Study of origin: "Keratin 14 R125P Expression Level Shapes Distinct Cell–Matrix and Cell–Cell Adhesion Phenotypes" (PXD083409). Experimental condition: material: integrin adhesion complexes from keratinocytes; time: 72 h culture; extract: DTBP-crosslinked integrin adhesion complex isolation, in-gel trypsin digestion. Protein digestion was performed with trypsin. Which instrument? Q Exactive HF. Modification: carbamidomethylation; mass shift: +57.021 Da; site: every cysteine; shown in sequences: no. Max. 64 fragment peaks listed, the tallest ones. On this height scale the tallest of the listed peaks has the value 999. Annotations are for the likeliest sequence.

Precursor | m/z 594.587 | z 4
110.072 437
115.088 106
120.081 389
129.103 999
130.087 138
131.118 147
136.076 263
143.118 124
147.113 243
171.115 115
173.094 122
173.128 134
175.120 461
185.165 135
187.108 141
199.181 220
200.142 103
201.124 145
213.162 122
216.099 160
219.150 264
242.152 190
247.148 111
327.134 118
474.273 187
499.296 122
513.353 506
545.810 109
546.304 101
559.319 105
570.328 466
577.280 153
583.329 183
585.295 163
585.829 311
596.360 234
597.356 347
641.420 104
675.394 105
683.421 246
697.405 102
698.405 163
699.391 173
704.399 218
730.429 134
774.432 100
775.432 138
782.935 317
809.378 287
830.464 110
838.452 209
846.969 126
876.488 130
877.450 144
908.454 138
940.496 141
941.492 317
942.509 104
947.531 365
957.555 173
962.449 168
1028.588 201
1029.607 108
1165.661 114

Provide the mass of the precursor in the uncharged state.
The calculation (m/z − 1.00728) × 4 returns 2374.319 Da.

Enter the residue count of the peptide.
The peptide has 22 residues.

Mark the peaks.
mz,ion
110.072,Imm-H
129.103,y1-H2O
130.087,y1-NH3
147.113,y1
200.142,b2
242.152,int(AAV)
499.296,b5
513.353,y4
570.328,b6
583.329,y10²⁺
641.420,y5
675.394,y12²⁺
683.421,b7
730.429,y13-H2O²⁺
774.432,y14-NH3²⁺
782.935,y14²⁺
838.452,y15-NH3²⁺
846.969,y15²⁺
957.555,y8
1028.588,y9
1165.661,y10

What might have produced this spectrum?
KAAVEALQSQALHATSQQPLRK
Reliability: 99%

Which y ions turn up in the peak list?
y1, y4, y5, y8, y9, y10, y12, y14 and y15.

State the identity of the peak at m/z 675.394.
The ion observed at m/z 675.394 is y12²⁺. It represents the last 12 residues (ALHATSQQPLRK), charge 2+.

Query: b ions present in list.
b2, b5, b6 and b7.